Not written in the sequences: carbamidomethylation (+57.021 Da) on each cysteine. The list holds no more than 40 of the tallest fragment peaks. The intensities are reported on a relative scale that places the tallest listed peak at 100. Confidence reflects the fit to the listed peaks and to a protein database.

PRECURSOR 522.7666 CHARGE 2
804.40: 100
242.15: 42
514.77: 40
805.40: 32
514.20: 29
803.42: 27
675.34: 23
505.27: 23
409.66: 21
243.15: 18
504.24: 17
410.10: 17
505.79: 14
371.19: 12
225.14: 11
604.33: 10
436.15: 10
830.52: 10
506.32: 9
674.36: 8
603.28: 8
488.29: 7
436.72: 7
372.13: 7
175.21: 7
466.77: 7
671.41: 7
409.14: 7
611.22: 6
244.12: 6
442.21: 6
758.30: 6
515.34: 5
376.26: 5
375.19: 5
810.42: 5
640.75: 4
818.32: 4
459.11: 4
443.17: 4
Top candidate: IQEAVEAER
Confidence: 99%
Explained intensity: 24%
Bond coverage: 6 of 8
Source protein: Eukaryotic translation initiation factor 3 subunit A (AB1Y20_015703, A0AB34JZA6)
Protein positions: 818-826
Species: Prymnesium parvum
Neutral mass: 1043.519 Da
Residues whose order the peaks leave open: I1-Q2, A7-E8
Peak identities:
175.21	y(1)
225.14	b(2)-17
242.15	b(2)
371.19	b(3)
375.19	y(3)
442.21	b(4)
504.24	y(4)
603.28	y(5)
674.36	y(6)
803.42	y(7)

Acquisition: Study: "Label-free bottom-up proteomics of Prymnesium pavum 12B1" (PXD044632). Origin (species): Prymnesium parvum. The protein sample was treated with trypsin for digestion. Acquired on Orbitrap Fusion with CID. The fragment scans are low resolution (about ±0.5 m/z).